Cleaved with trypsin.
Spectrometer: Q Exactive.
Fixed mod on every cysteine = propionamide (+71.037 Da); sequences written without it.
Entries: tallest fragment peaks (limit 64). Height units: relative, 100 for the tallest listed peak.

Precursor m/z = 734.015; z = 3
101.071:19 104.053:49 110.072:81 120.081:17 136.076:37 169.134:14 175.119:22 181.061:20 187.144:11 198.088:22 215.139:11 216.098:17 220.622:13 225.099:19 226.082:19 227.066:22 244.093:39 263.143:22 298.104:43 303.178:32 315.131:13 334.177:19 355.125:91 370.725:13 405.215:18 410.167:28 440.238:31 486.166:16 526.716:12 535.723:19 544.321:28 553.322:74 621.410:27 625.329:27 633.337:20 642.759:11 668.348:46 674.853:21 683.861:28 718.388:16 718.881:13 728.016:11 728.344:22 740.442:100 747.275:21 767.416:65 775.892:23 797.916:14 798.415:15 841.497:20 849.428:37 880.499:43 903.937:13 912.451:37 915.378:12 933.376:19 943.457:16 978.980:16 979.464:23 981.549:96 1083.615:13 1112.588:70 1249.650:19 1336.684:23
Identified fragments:
y1 +R	175.12
y3 +GA	303.18
y4 +H	440.24
y4^2	220.62
y5 +L	553.32
y6 +D	668.35
y7 +V	767.42
y8 +I	880.50
y9 +T	981.55
y10 +M	1112.59
y11 +H	1249.65
y11^2	625.33
y12 +S	1336.68
y14^2 +DV	775.89
y15^2 +F	849.43
y17^2 +GM	943.46
y18^2 +A	978.98
b2 +QD	244.09
b3 +A	315.13
b2-H2O	226.08
b2-NH3	227.07
b3-NH3	298.10
b4-NH3	355.13
b5-NH3	486.17
b7-H2O	747.28
b9-H2O	933.38
b10-H2O^2	535.72
a1	101.07
a2	216.10
p-H2O^3	728.02
p-NH3^3	728.34
int. TI-CO	187.14
int. TI	215.14
int. SH	225.10
M immonium	104.05
H immonium	110.07
F immonium	120.08
Sequence: QDAGMFDVSHMTIVDLHGAR - secure
Modified residues: none | Elemental formula: C93H146N28O30S2 | Theoretical neutral mass: 2199.0201 Da | Matched intensity: 66% | Bond coverage: 15 of 19 | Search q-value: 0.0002 | Measured neutral mass: 2199.023 Da | Order taken from the database: Q1-D2, G4-M5, D7-V8, G18-A19